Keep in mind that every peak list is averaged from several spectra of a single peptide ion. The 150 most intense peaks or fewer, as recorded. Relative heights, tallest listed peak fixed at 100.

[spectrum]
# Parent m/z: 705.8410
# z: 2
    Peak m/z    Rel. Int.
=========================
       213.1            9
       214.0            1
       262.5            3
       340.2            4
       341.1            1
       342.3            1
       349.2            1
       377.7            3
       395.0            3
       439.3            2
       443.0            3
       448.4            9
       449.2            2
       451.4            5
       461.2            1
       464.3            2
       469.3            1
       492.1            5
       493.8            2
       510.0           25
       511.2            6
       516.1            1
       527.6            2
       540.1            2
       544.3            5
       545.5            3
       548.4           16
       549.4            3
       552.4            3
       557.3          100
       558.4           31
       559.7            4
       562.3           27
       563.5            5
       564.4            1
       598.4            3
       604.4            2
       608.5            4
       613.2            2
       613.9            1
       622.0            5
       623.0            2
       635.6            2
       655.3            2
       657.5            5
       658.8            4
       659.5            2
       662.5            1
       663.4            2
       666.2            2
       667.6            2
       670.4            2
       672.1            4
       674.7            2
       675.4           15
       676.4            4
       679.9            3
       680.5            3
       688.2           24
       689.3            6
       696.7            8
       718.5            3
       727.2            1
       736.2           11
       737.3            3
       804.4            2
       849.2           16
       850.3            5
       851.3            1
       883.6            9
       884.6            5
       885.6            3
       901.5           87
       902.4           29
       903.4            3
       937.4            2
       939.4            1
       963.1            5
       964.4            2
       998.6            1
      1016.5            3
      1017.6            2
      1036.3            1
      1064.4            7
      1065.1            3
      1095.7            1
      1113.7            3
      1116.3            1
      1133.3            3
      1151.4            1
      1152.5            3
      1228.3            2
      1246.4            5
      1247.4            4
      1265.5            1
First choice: Q(pyro)GEPDPELNTSLK, 0.99
Mods: cyclisation to pyroglutamate on Q1; Elemental formula: C60H95N15O24; Calculated mass: 1409.6674 Da; Share of listed intensity explained: 60%; Cleavages seen: 8 of 12; Source protein: Probable transcriptional regulatory protein YeeN (yeeN, P0A8A2); Protein positions: 36-48; Protein's organism: Escherichia coli
Peaks accounted for:
mz,ion
395.0,b4
448.4,y4
449.2,y4+i
492.1,b5-H2O
510.0,b5
544.3,y5-H2O
548.4,y10-H2O^2
557.3,y10^2
562.3,y5
675.4,y6
676.4,y6+i
696.7,p-H2O^2
736.2,b7
737.3,b7+i
804.4,y7
849.2,b8
850.3,b8+i
901.5,y8
902.4,y8+i
1016.5,y9
1064.4,b10

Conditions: Taxon: Escherichia coli. Spectra were acquired by CID fragmentation. Fragment m/z values are accurate only to about 0.5.